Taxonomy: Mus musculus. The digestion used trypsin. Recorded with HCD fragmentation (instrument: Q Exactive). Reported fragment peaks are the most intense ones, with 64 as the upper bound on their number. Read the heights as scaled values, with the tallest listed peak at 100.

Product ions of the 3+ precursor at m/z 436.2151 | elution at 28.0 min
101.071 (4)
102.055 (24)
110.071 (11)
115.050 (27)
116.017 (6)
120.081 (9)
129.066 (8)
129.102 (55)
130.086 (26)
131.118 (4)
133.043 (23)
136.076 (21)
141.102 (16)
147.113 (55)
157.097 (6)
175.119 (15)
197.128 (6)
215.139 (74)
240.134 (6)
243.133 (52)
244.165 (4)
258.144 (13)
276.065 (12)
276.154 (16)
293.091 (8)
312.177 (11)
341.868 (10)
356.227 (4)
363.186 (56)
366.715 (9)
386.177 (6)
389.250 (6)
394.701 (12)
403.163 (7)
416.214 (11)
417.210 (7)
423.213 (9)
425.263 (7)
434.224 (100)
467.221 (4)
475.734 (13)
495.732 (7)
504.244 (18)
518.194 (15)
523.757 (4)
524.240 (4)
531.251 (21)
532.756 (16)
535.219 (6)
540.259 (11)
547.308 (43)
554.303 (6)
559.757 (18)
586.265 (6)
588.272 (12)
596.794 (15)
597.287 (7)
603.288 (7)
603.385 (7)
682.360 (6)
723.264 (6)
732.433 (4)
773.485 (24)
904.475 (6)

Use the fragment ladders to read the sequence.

The precursor at m/z 436.2151, charge 3+, has a neutral mass of 1305.623 Da.

y series, reading in from the C-terminus, initial value water plus a proton (19.018):
y1 147.113: +128.095 = K
y2 276.154: +129.041 = E
y3 363.186: +87.032 = S
y4 434.224: +71.038 = A
y5 547.308: +113.084 = L/I
y 904.475: +357.167 = an unresolved gap
Last y ion to whole peptide (MH+): 402.16 = an unresolved gap

b ladder from the N-terminus, baseline proton = 1.007:
b2 243.133: +242.126 = tentatively E + L/I, or K + N, order unknown
b3 403.163: +160.030 = C(+57.02)
b4 518.194: +115.031 = D

From b 518.194, y 547.308 and the neutral mass: 242.14 = tentatively E + L/I, or K + N, order unknown

So far the sequence reads {242.126}C[+57.0215]D{242.14}LASEK, with masses in place of the unread parts. Leu and Ile weigh the same, so both are written L.

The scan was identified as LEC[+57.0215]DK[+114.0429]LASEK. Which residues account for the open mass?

- LE: calculated 242.127, observed 242.126
- K[+114.0429]: calculated 242.138, observed 242.14
Whole peptide: calculated 1305.623 Da, measured 1305.623.

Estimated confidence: 99%
Fragment assignments: 102.055 (imm(E)); 129.102 (y1-H2O); 130.086 (y1-NH3); 133.043 (imm(C(cam))); 147.113 (y1); 215.139 (a2); 243.133 (b2); 258.144 (y2-H2O); 276.065 (int. C[+57.0215]D); 276.154 (y2); 356.227 (int. K[+114.0429]L); 363.186 (y3); 403.163 (b3); 416.214 (y4-H2O); 434.224 (y4); 518.194 (b4); 524.240 (y8-NH3++); 532.756 (y8++); 547.308 (y5); 588.272 (y9-H2O++); 904.475 (y7)